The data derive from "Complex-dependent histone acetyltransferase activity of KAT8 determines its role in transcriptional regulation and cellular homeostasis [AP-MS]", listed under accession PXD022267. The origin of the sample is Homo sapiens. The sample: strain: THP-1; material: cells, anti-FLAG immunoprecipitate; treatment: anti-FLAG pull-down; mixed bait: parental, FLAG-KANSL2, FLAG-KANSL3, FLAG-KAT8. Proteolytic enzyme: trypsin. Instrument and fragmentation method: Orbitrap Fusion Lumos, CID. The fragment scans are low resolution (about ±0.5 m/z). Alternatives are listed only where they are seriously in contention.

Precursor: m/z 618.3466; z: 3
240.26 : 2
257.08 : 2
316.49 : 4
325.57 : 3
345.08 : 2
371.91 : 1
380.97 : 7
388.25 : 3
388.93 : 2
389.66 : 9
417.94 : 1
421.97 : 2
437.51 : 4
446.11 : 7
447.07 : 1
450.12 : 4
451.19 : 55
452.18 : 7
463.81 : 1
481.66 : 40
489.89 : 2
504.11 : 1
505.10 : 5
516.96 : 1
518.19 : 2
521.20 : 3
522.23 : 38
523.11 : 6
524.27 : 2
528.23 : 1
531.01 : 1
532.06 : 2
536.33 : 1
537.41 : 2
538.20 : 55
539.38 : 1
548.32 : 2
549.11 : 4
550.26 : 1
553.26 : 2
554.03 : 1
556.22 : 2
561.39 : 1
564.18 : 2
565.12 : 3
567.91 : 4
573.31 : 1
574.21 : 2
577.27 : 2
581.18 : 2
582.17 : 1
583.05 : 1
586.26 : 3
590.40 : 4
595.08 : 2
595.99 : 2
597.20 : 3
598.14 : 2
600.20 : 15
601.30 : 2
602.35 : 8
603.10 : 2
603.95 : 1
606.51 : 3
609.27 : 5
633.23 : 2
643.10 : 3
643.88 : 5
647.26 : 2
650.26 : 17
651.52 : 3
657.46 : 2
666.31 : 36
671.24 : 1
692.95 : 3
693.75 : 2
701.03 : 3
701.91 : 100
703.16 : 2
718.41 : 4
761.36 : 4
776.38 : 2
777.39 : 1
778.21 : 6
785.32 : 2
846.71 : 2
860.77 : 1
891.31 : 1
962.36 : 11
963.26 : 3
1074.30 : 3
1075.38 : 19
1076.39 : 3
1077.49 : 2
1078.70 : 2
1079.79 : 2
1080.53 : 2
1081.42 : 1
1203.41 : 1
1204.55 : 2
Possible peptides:
- [TMTpro]-NDLEDALQQAK[TMTpro] (very strong)
Monoisotopic mass: 1852.0187 Da
Precursor error: -0.4 ppm
Cleavages seen: 6 of 10
Specificity: one end was not made by the enzyme
Fragment ions:
m/z 451.19: y1
m/z 522.23: y2
m/z 650.26: y3
m/z 325.57: y3^2
m/z 389.66: y4^2
m/z 647.26: b3
m/z 776.38: b4
m/z 1075.38: b7
m/z 538.20: b7^2
m/z 602.35: b8^2
m/z 666.31: b9^2
m/z 701.91: b10^2
m/z 633.23: y3-17
m/z 761.36: y4-17
m/z 481.66: y6^2 or b6^2
m/z 962.36: b6 or y6
m/z 452.18: y1 13C
m/z 523.11: y2 13C
m/z 777.39: b4 13C
m/z 1076.39: b7 13C